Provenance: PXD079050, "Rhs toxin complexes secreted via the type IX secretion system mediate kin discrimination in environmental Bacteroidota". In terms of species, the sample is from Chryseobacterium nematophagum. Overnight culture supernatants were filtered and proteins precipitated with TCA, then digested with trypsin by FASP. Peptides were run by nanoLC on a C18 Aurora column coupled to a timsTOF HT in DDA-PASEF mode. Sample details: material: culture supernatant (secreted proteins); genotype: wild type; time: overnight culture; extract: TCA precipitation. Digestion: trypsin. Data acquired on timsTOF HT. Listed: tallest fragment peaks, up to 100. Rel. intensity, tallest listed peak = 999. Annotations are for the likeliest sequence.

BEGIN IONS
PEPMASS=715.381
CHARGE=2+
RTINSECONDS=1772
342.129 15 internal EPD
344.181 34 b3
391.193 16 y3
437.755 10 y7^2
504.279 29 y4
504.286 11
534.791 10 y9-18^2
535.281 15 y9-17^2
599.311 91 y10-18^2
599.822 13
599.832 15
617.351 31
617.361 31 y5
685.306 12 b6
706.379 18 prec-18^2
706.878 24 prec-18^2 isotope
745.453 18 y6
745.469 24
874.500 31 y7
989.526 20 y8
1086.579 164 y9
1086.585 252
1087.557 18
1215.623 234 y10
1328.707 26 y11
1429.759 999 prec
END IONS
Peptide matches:
1. TIEPDEKIITDR (near certain)
Modified residues: none
Chemical formula: C61H104N16O23
Matched intensity: 83%
Backbone bonds with an ion: 9 of 11
Protein match: T9SS C-terminal target domain-containing protein (D1632_00665, A0A3M7LE75)
Protein positions: 1084-1095
Species: Chryseobacterium nematophagum
Observed mass: 1428.747 Da